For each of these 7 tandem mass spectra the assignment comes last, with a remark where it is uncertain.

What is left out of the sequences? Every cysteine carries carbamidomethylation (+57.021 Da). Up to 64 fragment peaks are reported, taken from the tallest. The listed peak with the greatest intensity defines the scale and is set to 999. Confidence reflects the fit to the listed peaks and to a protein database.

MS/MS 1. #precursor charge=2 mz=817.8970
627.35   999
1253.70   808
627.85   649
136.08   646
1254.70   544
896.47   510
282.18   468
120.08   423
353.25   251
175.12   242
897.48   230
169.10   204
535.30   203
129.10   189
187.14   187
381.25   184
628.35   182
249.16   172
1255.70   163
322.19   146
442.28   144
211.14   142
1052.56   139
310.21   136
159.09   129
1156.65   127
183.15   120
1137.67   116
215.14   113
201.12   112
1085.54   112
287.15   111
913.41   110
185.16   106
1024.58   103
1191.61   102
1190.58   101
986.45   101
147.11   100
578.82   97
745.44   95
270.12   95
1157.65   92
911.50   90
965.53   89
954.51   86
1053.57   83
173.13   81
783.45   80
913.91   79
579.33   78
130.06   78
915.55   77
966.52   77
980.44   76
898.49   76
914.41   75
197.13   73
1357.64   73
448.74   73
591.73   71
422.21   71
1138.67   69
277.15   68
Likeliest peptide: unknown

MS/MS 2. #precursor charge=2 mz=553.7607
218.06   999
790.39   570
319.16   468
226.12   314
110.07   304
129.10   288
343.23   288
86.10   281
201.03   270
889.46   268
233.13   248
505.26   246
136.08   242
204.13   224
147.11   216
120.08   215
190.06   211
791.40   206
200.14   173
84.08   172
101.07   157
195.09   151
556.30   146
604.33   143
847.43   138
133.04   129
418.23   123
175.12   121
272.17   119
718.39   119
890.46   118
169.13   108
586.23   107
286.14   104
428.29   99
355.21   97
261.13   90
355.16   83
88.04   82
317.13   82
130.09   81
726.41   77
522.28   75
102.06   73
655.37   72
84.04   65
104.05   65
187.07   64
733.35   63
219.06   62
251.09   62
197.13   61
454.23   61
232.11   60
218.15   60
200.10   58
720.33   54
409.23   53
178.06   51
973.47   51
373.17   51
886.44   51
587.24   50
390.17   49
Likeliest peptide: (ac)-SST(ph)YKTVAK, probability 50% / (ac)-S(ph)STYKTVAK, probability 30% / (ac)-SSTY(ph)KTVAK, probability 10%
The fragments leave the site open.
Explained peaks (top candidate):
218.06	y2
790.39	b6
129.10	y1-H2O
889.46	b7
136.08	immonium Y
147.11	y1
418.23	y4
355.21	y6^2+
317.13	y3

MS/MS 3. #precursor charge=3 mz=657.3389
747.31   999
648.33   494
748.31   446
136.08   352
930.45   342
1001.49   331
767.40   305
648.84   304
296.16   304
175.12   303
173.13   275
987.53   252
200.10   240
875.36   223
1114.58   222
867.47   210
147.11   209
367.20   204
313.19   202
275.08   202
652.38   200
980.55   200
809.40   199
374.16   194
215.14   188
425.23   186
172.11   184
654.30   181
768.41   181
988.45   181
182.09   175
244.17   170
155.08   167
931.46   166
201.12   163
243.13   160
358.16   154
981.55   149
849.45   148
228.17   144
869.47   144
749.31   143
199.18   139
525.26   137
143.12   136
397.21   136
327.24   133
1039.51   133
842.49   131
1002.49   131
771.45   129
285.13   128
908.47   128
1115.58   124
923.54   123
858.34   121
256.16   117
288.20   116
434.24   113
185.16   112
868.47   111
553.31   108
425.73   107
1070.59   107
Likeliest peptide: (ac)-LLAGRAIMIGTVGT(ph)QM(ox)AK isolated at M+1, probability 55% / (ac)-LLAGRAIMIGT(ph)VGTQM(ox)AK isolated at M+1, probability 15%
The fragments leave the site open.
Explained peaks (top candidate):
648.33	b13^2+
200.10	y2-H2O
147.11	y1
525.26	y14^3+ or a5
397.21	b4
553.31	b5

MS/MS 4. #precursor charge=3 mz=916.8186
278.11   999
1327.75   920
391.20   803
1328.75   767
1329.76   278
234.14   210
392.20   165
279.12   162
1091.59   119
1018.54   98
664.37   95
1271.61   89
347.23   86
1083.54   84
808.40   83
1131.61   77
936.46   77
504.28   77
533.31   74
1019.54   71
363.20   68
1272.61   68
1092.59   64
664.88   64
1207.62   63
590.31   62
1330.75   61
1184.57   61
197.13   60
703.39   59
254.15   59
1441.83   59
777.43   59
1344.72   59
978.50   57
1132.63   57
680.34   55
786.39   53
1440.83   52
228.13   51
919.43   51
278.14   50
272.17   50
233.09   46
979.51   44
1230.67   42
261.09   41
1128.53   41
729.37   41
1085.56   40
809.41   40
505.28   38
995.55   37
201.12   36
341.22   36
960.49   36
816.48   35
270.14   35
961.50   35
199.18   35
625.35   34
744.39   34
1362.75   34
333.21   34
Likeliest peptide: unassigned

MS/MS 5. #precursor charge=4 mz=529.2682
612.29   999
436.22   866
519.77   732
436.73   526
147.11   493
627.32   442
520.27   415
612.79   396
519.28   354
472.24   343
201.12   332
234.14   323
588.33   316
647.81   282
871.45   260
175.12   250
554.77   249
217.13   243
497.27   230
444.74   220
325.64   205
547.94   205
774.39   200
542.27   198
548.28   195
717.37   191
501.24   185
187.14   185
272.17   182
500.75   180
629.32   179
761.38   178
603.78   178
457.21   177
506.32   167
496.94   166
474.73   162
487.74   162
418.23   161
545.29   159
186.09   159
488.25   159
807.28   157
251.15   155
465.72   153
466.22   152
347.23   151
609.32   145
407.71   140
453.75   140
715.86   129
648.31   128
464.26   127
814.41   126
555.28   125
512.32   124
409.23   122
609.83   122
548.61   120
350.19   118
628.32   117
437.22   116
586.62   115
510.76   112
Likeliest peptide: unidentified

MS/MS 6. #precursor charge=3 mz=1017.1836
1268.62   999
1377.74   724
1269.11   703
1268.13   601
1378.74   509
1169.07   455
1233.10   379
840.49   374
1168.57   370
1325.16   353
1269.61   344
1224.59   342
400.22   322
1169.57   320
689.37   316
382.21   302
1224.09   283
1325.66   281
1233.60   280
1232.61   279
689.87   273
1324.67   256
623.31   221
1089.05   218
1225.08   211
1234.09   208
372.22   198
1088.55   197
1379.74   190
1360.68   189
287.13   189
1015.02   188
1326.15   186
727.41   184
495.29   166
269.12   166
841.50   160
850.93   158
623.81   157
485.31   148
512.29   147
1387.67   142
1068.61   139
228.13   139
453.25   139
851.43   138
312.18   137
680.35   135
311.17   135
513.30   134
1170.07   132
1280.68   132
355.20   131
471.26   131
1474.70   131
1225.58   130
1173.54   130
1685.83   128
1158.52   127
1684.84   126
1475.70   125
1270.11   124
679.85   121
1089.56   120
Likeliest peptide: unidentified

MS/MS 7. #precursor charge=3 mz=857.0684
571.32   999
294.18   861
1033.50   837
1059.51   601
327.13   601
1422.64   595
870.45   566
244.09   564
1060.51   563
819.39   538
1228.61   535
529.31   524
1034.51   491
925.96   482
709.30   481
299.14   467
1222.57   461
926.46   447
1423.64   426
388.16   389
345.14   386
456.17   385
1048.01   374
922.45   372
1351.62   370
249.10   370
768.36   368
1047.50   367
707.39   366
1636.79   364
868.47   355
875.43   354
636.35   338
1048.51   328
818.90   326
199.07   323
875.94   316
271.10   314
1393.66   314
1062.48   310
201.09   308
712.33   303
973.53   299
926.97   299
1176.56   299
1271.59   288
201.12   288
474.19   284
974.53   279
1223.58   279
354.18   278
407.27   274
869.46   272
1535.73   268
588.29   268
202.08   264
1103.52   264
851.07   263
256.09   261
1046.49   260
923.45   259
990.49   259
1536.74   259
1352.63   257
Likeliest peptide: unassigned

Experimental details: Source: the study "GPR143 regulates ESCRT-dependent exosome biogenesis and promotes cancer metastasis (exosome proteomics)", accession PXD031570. Sample organism: Homo sapiens. Note that the instrument was Q Exactive. Fragment masses are of low resolution, good to about 0.5 m/z.